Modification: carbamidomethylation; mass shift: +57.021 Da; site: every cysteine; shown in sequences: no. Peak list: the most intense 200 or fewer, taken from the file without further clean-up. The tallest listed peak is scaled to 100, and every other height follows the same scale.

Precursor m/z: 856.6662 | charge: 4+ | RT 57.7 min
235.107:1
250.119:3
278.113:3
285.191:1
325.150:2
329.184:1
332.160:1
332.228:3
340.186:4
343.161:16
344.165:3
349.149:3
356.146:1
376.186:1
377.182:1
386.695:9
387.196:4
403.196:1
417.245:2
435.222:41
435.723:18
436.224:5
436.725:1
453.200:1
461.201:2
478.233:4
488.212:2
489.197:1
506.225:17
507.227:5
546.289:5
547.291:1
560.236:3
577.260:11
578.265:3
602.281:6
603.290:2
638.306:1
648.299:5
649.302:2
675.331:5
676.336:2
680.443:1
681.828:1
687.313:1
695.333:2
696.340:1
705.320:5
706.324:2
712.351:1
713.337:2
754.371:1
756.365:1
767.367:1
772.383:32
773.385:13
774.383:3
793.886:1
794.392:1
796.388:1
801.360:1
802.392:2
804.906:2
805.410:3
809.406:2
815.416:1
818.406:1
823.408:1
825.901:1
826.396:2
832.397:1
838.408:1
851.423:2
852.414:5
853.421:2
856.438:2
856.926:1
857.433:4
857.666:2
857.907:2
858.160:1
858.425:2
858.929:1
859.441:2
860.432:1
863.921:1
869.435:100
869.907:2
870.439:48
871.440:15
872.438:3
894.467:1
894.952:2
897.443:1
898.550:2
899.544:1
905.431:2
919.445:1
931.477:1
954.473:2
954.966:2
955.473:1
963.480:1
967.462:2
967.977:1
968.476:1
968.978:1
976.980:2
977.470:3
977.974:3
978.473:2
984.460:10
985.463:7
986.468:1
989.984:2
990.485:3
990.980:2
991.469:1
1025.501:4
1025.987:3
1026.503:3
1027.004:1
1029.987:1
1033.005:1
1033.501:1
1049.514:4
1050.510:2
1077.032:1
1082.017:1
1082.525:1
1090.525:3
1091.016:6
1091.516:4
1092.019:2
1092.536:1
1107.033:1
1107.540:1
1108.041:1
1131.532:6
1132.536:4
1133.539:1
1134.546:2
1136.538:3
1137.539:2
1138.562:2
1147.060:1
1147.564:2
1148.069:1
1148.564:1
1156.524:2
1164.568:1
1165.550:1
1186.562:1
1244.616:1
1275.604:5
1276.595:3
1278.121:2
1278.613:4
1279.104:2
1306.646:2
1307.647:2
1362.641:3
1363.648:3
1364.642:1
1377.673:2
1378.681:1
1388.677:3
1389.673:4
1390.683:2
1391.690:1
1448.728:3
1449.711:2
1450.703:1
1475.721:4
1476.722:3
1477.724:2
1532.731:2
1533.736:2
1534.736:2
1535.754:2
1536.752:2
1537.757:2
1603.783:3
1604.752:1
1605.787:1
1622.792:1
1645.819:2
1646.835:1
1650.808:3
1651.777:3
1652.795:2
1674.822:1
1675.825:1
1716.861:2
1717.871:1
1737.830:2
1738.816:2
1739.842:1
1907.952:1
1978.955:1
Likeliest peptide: SVN[+0.9840]YAAGLSPYADKGKCGLPEIFDPPEELER
Confidence: tentative
Not ruled out: nothing close
Peak assignments: 869.44: y7, 870.44: y7 iso1, 435.22: y7(2+), 772.38: y6, 435.72: y7(2+) iso1, 871.44: y7 iso2, 773.39: y6 iso1, 984.46: y8, 386.70: y6(2+), 985.46: y8 iso1, 1131.53: y9, 602.28: int(PEIFD), 436.22: y7(2+) iso2, 675.33: y5, 852.41: b24(3+), 546.29: y4, 340.19: int(LPE), 478.23: int(YADK), 1132.54: y9 iso1, 387.20: y6(2+) iso1, 977.47: b19(2+), 774.38: y6 iso2, 1090.53: b21(2+), 977.97: b19(2+) iso1, 872.44: y7 iso3, 603.29: int(PEIFD) iso1, 1147.56: b22(2+) iso1, 417.25: y3, 851.42: y7-18, 676.34: y5 iso1, 978.47: b19(2+) iso2, 986.47: y8 iso2, 1605.79: b16-18, 547.29: y4 iso1, 332.16: int(PYA), 453.20: int(PPEE), 1147.06: b22(2+), 376.19: int(IFD), 436.73: y7(2+) iso3, 356.15: int(PEE), 235.11: int(YA), 1133.54: y9 iso2, 1244.62: y10, 1622.79: y14-18, 963.48: y26(3+), 754.37: y6-18, 1148.07: b22(2+) iso2, 1148.56: b22(2+) iso3, 329.18: int(AGLS)

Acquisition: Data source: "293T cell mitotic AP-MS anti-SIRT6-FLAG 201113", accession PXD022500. The sample was sourced from Homo sapiens. Experimental condition: strain: HEK293T; material: cells; treatment: paclitaxel (mitotic arrest); time: mitosis; medium: DMEM with 10% fetal bovine serum; extract: anti-FLAG immunoprecipitation, in-gel digest. The protein sample was treated with trypsin for digestion. Mass spectrometer Q Exactive HF, fragmentation HCD.